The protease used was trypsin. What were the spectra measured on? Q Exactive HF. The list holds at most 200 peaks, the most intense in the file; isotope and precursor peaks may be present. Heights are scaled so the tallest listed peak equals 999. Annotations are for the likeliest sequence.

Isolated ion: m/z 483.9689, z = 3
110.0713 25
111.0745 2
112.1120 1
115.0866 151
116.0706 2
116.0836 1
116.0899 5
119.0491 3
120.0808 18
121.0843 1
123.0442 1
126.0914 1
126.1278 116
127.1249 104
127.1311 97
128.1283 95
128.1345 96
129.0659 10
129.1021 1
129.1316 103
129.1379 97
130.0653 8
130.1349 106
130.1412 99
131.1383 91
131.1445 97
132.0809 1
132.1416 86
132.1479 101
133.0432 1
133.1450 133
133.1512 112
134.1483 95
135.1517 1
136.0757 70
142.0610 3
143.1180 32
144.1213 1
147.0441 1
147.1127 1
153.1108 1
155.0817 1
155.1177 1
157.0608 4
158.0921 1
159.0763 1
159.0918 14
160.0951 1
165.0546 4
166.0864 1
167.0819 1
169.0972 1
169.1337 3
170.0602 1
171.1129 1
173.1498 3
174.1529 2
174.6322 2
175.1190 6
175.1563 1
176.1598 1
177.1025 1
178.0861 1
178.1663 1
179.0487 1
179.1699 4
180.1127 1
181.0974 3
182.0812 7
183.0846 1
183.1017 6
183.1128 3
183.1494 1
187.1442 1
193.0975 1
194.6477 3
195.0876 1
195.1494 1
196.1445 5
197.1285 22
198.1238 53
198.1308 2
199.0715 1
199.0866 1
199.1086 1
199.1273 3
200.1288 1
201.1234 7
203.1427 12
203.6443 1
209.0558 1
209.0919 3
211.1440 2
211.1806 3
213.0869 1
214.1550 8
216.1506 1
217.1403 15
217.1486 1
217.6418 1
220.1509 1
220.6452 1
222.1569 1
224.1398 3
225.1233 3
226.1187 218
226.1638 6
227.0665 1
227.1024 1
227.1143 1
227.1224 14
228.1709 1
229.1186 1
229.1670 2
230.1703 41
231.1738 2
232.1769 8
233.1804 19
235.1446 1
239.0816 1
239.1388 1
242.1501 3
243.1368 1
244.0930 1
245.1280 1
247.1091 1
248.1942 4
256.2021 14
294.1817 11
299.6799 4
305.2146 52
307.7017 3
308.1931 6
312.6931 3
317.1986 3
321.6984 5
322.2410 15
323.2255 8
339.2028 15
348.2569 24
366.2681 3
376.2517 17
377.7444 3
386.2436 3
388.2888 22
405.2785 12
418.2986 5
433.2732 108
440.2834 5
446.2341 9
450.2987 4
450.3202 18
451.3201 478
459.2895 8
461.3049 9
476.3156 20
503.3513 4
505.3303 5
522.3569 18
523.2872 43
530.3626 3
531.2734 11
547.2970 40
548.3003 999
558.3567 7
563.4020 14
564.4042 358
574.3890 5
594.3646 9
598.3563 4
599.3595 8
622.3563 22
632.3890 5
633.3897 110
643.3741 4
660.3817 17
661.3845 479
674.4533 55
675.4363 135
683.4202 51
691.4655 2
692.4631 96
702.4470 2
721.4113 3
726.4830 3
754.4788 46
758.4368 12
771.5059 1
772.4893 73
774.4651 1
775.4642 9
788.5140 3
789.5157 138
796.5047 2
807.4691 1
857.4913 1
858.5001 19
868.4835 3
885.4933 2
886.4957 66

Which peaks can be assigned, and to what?
548.3003  b2
661.3845  b3
451.3201  y1
564.4042  y2
226.1187  PQ internal
789.5157  y4
675.4363  y3-NH3
133.1450  reporter
126.1278  reporter
133.1512  reporter
633.3897  a3
433.2732  b1
130.1349  reporter
127.1249  reporter
129.1316  reporter
132.1479  reporter
130.1412  reporter
129.1379  reporter
131.1445  reporter
127.1311  reporter
692.4631  y3
128.1345  reporter
128.1283  reporter
134.1483  reporter
131.1383  reporter
132.1416  reporter
772.4893  y4-NH3
886.4957  b5
674.4533  y3-H2O
198.1238  PQ-CO internal
305.2146  tag ion
858.5001  a5
339.2028  LPQ internal
758.4368  b4
405.2785  a1
531.2734  b2-NH3
214.1550  QI-CO internal
201.1234  DL-CO internal
226.1638  y1^2
643.3741  b3-H2O
242.1501  QI internal
868.4835  b5-H2O
211.1440  LP internal
771.5059  y4-H2O
135.1517  reporter
183.1494  LP-CO internal
229.1186  DL internal

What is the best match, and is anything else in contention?
#1 [TMTpro]-QDLPQIK[TMTpro], almost certain

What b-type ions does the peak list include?
b1, b2, b3, b4 and b5.

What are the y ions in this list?
y1, y2, y3 and y4.

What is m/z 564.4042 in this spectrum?
Peak at m/z 564.4042, assigned y2: the last 2 residues (IK), charge 1+.